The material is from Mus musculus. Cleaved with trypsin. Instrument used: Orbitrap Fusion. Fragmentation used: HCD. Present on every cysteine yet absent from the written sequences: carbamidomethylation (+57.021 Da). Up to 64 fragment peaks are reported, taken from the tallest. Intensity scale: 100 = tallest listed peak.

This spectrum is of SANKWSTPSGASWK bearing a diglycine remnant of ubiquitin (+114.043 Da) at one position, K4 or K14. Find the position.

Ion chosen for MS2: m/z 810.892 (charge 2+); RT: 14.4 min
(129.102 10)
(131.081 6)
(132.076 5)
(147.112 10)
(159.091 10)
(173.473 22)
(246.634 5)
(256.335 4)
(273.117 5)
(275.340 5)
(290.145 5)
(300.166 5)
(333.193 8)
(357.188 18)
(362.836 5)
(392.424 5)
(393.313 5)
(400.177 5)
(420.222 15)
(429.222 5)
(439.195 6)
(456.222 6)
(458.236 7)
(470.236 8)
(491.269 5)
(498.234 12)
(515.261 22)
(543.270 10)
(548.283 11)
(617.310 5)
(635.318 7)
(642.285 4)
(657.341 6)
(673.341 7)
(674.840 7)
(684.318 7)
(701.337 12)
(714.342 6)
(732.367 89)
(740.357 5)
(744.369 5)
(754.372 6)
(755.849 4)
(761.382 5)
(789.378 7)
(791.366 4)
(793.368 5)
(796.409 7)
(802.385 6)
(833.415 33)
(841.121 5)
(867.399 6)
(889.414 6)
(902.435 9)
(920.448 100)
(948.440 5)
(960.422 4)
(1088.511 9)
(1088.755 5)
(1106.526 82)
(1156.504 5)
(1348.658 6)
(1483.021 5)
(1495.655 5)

With the modification at K4, the peptide reads SANK[+114.0429]WSTPSGASWK. Judged by y7 at 732.367, y9 at 920.448 and y10 at 1106.526, the fit is to K4 and not to K14.

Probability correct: 99%
Annotation: 147.112 y1; 333.193 y2; 420.222 y3; 491.269 y4; 548.283 y5; 635.318 y6; 732.367 y7; 833.415 y8; 920.448 y9; 1106.526 y10; 1348.658 y11; 674.840 y11++; 273.117 b3; 515.261 b4; 701.337 b5; 889.414 b7; 129.102 y1-H2O; 617.310 y6-H2O; 902.435 y9-H2O; 1088.511 y10-H2O; 498.234 b4-NH3; 684.318 b5-NH3; 131.081 a2; 673.341 a5; 802.385 precursor-NH3++; 357.188 internal NK[+114.0429]; 429.222 internal K[+114.0429]W; 543.270 internal NK[+114.0429]W; 159.091 immonium W